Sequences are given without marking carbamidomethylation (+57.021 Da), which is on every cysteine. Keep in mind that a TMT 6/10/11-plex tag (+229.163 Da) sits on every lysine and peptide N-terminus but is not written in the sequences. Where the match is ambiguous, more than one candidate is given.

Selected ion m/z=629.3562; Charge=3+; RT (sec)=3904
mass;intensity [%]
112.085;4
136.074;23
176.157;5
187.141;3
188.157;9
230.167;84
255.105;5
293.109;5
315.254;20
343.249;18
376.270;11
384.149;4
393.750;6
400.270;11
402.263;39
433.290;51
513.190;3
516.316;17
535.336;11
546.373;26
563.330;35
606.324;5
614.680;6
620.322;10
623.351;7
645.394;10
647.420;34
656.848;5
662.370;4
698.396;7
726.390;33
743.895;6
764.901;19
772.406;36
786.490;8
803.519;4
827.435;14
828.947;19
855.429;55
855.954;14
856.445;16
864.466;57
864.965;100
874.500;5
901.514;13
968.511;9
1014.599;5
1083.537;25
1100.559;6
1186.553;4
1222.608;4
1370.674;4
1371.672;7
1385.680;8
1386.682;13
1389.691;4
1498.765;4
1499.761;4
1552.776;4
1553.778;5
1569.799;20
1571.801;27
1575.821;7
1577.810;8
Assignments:
- y1, 376.270
- y2, 433.290
- y3, 546.373
- y4, 647.420
- y5, 803.519
- y5^2, 402.263
- y7^2, 516.316
- y9^2, 662.370
- y10^2, 743.895
- y11^2, 772.406
- b1, 343.249
- b2, 400.270
- b3, 563.330
- b4, 726.390
- b5, 855.429
- b6, 968.511
- b7, 1083.537
- b8^2, 620.322
- y5-NH3, 786.490
- y5-NH3^2, 393.750
- y6-NH3, 901.514
- y7-NH3, 1014.599
- b8-NH3, 1222.608
- a1, 315.254
- a3, 535.336
- a4, 698.396
- a5, 827.435
- prec-H2O^3, 623.351
- internal-YE, 293.109
- internal-GYY, 384.149
- internal-GYYE, 513.190
- R-NH3 immonium, 112.085
- Y immonium, 136.074
- cleaved tag, 230.167
Top hit: IGYYEIDRTIGK
Confidence: 0.99
Runners-up: none found
Modified residues: only the fixed ones
Monoisotopic mass: 1885.0715 Da
Precursor mass error: -13.1 ppm
Explained intensity: 61%
Cleavages seen: 11 of 11
Protein match: Serine/threonine-protein kinase SIK3 (Sik3, Q6P4S6)
Precursor neutral mass: 1885.047 Da
Order not shown by the fragments: none

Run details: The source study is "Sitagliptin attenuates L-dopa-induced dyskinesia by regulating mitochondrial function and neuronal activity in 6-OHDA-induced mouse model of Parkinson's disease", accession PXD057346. Taxon: Mus musculus. Experimental condition: run type: fraction series; material: striatum; mixed conditions: vehicle + L-dopa and sitagliptin + L-dopa; fraction: fraction 09. The proteins had been digested by trypsin. Spectra were acquired by HCD fragmentation; the instrument was Orbitrap Exploris 240.